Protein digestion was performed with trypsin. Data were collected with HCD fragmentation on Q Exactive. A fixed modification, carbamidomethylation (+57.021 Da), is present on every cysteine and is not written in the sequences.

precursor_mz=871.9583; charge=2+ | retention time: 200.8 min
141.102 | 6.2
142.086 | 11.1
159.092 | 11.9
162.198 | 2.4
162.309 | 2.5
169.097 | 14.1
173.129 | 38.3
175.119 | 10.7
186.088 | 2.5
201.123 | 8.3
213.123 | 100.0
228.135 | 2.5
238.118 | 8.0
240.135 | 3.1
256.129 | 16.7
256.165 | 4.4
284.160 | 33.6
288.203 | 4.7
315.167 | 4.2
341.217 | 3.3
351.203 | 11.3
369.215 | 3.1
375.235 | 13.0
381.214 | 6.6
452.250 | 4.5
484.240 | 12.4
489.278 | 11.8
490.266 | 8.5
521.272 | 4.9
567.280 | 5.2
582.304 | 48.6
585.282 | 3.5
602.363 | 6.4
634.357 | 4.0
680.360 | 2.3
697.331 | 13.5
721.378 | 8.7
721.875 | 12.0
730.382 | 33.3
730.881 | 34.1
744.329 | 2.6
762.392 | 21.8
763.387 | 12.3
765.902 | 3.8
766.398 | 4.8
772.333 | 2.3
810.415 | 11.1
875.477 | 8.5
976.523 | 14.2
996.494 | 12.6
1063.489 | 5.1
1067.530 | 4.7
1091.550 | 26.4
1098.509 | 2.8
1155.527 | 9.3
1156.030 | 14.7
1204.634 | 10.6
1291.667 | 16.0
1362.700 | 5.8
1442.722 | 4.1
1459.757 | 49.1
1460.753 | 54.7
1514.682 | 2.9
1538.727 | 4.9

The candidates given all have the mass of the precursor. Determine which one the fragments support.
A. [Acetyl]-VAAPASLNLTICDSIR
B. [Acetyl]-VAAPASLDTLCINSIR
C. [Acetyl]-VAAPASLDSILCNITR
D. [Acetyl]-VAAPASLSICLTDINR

B fits best. Per candidate, the matched b and y ions number 18 for A, 20 for B, 14 for C and 13 for D.

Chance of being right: 0.99
Identified fragments:
| m/z | ion |
|---|---|
| 141.10 | int AP-CO |
| 142.09 | b1+ |
| 169.10 | int AP |
| 173.13 | int SL-CO |
| 175.12 | y1+ |
| 201.12 | int SL |
| 213.12 | b2+ |
| 228.14 | int IN |
| 238.12 | int PAS-H2O |
| 240.14 | int AAP |
| 256.13 | int PAS |
| 256.17 | a3+ |
| 284.16 | b3+ |
| 288.20 | y2+ |
| 315.17 | int INS |
| 369.22 | int PASL |
| 375.24 | y3+ |
| 381.21 | b4+ |
| 452.25 | b5+ |
| 484.24 | int PASLD |
| 489.28 | y4+ |
| 521.27 | b6-H2O+ |
| 602.36 | y5+ |
| 634.36 | b7-H2O+ |
| 721.38 | y13-H2O++ |
| 721.88 | y13-NH3++ |
| 730.38 | y13++ |
| 730.88 | y13++ M+1 |
| 762.39 | y6+ |
| 765.90 | y14++ |
| 766.40 | y14++ M+1 |
| 875.48 | y7+ |
| 976.52 | y8+ |
| 1091.55 | y9+ |
| 1204.63 | y10+ |
| 1291.67 | y11+ |
| 1362.70 | y12+ |
| 1442.72 | y13-NH3+ |
| 1459.76 | y13+ |
| 1460.75 | y13+ M+1 |